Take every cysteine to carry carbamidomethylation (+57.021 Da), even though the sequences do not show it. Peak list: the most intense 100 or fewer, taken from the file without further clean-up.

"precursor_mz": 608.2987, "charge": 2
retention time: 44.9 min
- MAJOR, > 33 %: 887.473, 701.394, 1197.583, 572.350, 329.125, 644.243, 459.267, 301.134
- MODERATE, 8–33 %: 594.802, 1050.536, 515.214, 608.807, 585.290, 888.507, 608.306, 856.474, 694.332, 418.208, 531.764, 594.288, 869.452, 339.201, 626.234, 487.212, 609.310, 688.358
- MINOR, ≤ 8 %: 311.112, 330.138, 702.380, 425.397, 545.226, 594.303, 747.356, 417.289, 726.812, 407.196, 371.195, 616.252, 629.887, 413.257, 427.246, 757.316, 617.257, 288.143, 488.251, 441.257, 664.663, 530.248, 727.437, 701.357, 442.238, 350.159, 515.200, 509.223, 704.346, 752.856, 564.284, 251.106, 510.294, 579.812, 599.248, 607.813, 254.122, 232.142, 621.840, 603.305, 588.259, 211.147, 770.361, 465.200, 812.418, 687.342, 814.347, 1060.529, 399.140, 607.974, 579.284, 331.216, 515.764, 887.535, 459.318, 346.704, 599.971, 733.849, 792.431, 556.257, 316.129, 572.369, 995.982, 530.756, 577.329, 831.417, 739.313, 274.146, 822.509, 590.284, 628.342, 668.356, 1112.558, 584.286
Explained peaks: y2 232.142, a2 301.134, b2-H2O 311.112, int WE 316.129, b2 329.125, y5-NH3 442.238, y5 459.267, a3 487.212, b3 515.200, y6 572.350, a4 616.252, b4-H2O 626.234, b4 644.243, y7 701.394, b5-H2O 739.313, b5 757.316, b6 814.347, y8-H2O 869.452, y8 887.473, y9 1050.536
ID: [Formyl]-HYWEIGVAGR [very likely, 85%]; else something else [long shot, 15%]
Mods: formylation on the N-terminus | Precursor error: -0.3 ppm | Matched intensity: 50% | Bond coverage: 7 of 9 | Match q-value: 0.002 | Residues whose order the peaks leave open: V7-A8, G9-R10

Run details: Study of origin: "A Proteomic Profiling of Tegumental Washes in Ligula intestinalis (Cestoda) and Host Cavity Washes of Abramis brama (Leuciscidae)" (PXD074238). Sample conditions: extract: PBS wash with protease inhibitors. The proteins had been digested by trypsin. Instrument of acquisition: timsTOF Pro.